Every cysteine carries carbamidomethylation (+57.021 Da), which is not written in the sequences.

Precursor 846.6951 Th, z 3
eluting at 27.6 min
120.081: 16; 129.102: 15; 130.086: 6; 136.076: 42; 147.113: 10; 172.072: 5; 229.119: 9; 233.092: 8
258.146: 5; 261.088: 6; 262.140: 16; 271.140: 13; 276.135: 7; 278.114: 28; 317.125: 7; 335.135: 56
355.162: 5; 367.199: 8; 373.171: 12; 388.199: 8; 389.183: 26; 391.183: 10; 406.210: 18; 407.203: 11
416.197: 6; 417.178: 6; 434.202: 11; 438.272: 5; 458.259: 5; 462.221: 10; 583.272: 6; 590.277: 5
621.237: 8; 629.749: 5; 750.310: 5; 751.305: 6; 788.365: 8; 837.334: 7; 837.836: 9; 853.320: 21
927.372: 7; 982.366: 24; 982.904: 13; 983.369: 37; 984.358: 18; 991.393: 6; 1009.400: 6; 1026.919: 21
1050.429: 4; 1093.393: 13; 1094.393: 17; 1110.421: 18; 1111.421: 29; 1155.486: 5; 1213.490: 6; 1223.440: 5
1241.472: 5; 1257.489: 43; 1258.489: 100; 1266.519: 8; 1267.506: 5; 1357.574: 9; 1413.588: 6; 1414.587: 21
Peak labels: y1 +K (147.113), y3 +GY (367.199), y5 +TD (583.272), y11 (1266.519), y16^2 (927.372), y17^2 +Q (991.393), y18^2 +A (1026.919), y21^2 +SGL (1155.486), b2 +ID (229.119), b4 +SG (373.171), y1-H2O (129.102), y1-NH3 (130.086), b4-H2O (355.162), imm(Y) (136.076)
Likeliest peptide: IDSGLAQDDDELSEHTNDTDGYK (highly likely, 90%)
Modified residues: none
Theoretical neutral mass: 2537.0678 Da
Precursor mass error: -1.7 ppm
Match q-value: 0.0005
Order not shown by the fragments: I1-D2, S3-G4, D8-L12, S13-D18, T19-D20, G21-Y22

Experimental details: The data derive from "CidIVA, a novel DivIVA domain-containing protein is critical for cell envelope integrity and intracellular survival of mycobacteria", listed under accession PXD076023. Conditions of this sample: organism: Mycobacterium smegmatis; material: cell lysate immunoprecipitate; treatment: anti-FLAG pull-down; time: 12 h growth. Proteins were proteolysed with trypsin. Spectra were recorded on orbitrap using HCD fragmentation.